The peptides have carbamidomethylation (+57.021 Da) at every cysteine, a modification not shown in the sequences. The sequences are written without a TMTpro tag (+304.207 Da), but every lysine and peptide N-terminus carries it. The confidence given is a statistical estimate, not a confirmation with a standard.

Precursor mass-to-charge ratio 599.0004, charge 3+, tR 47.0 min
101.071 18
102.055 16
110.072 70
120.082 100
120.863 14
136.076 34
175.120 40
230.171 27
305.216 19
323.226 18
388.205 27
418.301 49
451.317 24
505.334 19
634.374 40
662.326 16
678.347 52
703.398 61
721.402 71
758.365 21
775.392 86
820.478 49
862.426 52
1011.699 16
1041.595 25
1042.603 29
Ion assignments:
y1 175.120
y5 678.347
y6 775.392
y6++ 388.205
y7 862.426
b1 418.301
b2 505.334
b3 634.374
b4 721.402
b5 820.478
y6-NH3 758.365
b4-H2O 703.398
immonium E 102.055
immonium F 120.082
cleaved tag 305.216
Best match: LSESVLSPPCFVR
Probability: 0.99
Mods: only the fixed ones
Theoretical neutral mass: 1793.9670 Da
Explained intensity: 71%
Bonds covered: 9 of 12
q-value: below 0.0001
Taxon: Mus musculus
Measured neutral mass: 1793.979 Da
Order not shown by the fragments: P9-V12

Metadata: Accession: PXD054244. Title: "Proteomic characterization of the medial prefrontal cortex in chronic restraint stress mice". The sample originates from Mus musculus. The sample was digested using trypsin. The mass spectrometer used for acquisition was Orbitrap Fusion Lumos.